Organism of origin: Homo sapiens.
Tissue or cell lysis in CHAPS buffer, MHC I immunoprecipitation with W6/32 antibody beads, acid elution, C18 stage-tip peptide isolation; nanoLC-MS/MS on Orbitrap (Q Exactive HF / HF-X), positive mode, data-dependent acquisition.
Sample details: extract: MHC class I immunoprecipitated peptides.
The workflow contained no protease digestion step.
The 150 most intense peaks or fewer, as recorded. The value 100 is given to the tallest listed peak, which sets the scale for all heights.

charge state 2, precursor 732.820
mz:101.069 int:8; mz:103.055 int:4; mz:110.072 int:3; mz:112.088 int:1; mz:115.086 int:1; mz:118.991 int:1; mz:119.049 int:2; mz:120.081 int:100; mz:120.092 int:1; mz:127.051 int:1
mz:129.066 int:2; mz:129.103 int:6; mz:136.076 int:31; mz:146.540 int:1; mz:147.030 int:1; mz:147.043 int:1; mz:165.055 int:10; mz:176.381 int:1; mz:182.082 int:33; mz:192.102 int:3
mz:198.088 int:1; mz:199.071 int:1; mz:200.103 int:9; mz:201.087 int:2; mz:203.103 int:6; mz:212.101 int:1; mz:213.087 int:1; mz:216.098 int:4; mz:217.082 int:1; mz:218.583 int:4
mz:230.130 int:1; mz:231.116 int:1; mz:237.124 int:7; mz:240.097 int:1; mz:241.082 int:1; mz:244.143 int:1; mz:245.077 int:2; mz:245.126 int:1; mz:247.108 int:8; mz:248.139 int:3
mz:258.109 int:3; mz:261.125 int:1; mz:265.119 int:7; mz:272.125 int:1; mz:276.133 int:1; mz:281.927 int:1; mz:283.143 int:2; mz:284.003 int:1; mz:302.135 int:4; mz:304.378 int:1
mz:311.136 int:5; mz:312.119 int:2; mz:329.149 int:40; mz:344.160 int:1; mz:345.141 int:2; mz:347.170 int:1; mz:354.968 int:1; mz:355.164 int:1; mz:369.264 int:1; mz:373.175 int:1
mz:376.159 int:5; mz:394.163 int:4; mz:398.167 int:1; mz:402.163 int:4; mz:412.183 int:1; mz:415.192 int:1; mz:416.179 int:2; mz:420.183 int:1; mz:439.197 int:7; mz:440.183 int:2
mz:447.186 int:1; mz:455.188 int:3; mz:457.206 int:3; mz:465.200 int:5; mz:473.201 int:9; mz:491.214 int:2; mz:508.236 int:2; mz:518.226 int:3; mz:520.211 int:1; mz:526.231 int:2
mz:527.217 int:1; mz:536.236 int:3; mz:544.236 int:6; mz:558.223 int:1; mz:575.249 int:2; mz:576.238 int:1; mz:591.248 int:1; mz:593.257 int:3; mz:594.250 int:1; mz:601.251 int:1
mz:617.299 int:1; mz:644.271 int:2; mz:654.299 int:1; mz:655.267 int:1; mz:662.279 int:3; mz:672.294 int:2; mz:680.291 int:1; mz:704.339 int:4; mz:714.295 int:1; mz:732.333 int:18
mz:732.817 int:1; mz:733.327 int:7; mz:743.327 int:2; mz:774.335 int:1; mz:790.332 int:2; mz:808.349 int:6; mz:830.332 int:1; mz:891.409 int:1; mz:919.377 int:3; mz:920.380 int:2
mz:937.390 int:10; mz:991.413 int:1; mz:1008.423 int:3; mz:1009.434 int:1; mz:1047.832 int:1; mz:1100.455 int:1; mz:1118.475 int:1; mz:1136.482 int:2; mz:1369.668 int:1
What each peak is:
* 120.081 = imm. F
* 129.066 = internal AG
* 136.076 = imm. Y
* 182.082 = y1
* 198.088 = internal SQ-H2O
* 200.103 = internal AQ
* 201.087 = internal EA
* 216.098 = internal SQ
* 237.124 = a2
* 240.097 = internal QE-H2O
* 247.108 = b2-H2O
* 248.139 = internal QF-CO
* 258.109 = internal QE
* 265.119 = b2
* 272.125 = internal EAA
* 276.133 = internal QF
* 302.135 = internal TEA
* 329.149 = y2
* 345.141 = internal SQE
* 347.170 = internal AQF
* 373.175 = internal TEAA
* 394.163 = b3
* 402.163 = internal GSQE
* 416.179 = internal SQEA
* 439.197 = y3-H2O
* 440.183 = y3-NH3
* 447.186 = b4-H2O
* 457.206 = y3
* 465.200 = b4
* 518.226 = b5-H2O
* 536.236 = b5
* 575.249 = b6-H2O
* 593.257 = b6
* 662.279 = b7-H2O
* 680.291 = b7
* 732.817 = parent++
* 790.332 = b8-H2O
* 808.349 = b8
* 919.377 = b9-H2O
* 920.380 = b9-H2O isotope
* 937.390 = b9
* 991.413 = b10-NH3
* 1008.423 = b10
* 1009.434 = b10 isotope
* 1118.475 = b11-H2O
* 1136.482 = b11
Match: YTEAAGSQEAQFY, 99%
Modifications: none | Matched intensity: 68% | Backbone bonds with an ion: 11 of 12 | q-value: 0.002 | Source protein: Xaa-Arg dipeptidase (PM20D2, Q8IYS1) | Protein positions: 381-393 | Observed mass: 1463.625 Da